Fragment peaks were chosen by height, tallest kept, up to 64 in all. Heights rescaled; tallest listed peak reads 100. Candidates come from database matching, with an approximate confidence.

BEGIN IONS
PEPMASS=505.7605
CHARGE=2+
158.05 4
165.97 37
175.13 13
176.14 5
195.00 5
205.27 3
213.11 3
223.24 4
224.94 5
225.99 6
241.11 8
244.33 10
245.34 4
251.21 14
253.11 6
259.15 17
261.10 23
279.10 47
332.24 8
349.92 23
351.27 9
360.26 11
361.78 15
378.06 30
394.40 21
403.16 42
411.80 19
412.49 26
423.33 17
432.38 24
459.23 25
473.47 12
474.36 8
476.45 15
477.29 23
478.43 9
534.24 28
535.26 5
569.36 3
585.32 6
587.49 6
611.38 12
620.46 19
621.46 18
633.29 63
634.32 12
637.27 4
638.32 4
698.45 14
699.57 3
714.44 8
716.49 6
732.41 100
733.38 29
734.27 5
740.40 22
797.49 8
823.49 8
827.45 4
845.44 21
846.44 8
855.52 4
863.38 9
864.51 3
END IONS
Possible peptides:
1. (fo)-HIVVKEEE [0.85]
Mods: formylation on the N-terminus
Calculated monoisotopic mass: 1009.5080 Da
Bonds covered: 5 of 7
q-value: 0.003
Organism: Bacillus subtilis
Neutral mass: 1009.506 Da
Ion assignments: 165.97 = b1, 251.21 = a2, 261.10 = b2-H2O, 279.10 = b2, 360.26 = b3-H2O, 378.06 = b3, 423.33 = y7++ or b7-H2O++, 432.38 = b7++, 459.23 = b4-H2O, 477.29 = b4, 478.43 = b4 M+1, 534.24 = y4, 535.26 = y4 M+1, 587.49 = b5-H2O, 633.29 = y5, 634.32 = y5 M+1, 716.49 = b6-H2O, 732.41 = y6, 733.38 = y6 M+1, 827.45 = y7-H2O, 845.44 = y7 or b7-H2O, 863.38 = b7, 864.51 = b7 M+1

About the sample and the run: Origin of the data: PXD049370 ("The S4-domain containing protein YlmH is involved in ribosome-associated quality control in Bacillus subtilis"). The sample was obtained from Bacillus subtilis subsp. subtilis str. 168. The study looks for new ribosome rescue factors in Bacillus subtilis and identifies YlmH as a ribosome-associated quality control factor. Proteomics of anti-FLAG pull-downs (YlmH-FLAG, other tagged proteins and an untagged control) confirmed that YlmH co-purifies with 50S ribosomal subunit proteins. Sample conditions: strain: 168; material: cells; medium: LB; extract: anti-FLAG affinity pull-down, in-gel tryptic digest. Cleaved with trypsin. Instrument: Q Exactive Plus. The fragment scans are low resolution (about ±0.5 m/z).